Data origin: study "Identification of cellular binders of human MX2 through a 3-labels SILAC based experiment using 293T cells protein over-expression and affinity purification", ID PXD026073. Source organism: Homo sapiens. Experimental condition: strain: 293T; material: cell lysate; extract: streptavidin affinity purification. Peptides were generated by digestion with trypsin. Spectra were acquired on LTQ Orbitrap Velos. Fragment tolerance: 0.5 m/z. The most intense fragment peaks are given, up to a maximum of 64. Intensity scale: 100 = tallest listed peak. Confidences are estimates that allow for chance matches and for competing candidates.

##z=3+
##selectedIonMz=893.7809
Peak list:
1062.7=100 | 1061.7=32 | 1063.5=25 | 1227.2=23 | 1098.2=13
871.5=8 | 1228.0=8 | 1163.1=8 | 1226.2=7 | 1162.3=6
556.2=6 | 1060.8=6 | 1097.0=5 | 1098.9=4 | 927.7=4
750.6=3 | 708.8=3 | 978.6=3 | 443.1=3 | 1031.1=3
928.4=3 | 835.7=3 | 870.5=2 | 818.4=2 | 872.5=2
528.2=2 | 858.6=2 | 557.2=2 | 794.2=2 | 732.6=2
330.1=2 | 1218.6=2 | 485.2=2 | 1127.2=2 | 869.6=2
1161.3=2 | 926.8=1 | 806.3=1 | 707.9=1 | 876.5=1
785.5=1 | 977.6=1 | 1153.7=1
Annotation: 1062.7 y19(2+), 1227.2 y22(2+), 1098.2 y20(2+) or b20(2+), 871.5 y15(2+), 556.2 b5, 708.8 y19(3+), 978.6 y17(2+), 928.4 y16(2+), 557.2 b5 isotope
First choice: IIEEAPATIATPAVFEHM[Oxidation]EQC[Carbamidomethyl]AVK[Label:13C(6)15N(2)]
ID confidence: high
Modifications: oxidation on M18, carbamidomethylation on C21 and a heavy SILAC label on K24
Theoretical neutral mass: 2678.3175 Da
Bonds covered: 5 of 23
Protein's organism: Homo sapiens